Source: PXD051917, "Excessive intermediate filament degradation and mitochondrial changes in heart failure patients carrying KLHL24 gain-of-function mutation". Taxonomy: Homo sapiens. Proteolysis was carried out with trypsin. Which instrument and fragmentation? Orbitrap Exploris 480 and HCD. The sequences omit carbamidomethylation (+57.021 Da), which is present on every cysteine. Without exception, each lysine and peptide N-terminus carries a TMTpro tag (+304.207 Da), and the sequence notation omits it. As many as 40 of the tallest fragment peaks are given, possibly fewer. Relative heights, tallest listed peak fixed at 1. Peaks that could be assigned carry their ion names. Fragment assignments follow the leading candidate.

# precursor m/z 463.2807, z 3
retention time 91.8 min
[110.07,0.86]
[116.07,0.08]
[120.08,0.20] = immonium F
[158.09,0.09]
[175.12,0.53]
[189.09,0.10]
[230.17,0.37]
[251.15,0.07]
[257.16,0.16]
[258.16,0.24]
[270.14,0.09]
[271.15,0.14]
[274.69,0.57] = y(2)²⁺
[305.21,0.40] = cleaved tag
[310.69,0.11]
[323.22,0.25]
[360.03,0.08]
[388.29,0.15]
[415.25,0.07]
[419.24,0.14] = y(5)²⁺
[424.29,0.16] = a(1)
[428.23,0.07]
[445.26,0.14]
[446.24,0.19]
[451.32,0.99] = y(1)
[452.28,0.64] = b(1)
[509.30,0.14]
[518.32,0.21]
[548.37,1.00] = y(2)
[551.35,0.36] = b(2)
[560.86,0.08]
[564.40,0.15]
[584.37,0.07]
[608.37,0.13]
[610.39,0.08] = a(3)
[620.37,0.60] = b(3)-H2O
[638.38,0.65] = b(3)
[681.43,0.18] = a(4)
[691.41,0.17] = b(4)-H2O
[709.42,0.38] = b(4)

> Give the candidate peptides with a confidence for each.
FVSAMPK [99%]

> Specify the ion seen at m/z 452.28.
The signal at m/z 452.28 corresponds to b(1), namely the first residue (F), charge 1+.

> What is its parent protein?
GTPase-activating protein and VPS9 domain-containing protein 1 (GAPVD1, Q14C86), residues 982 to 988.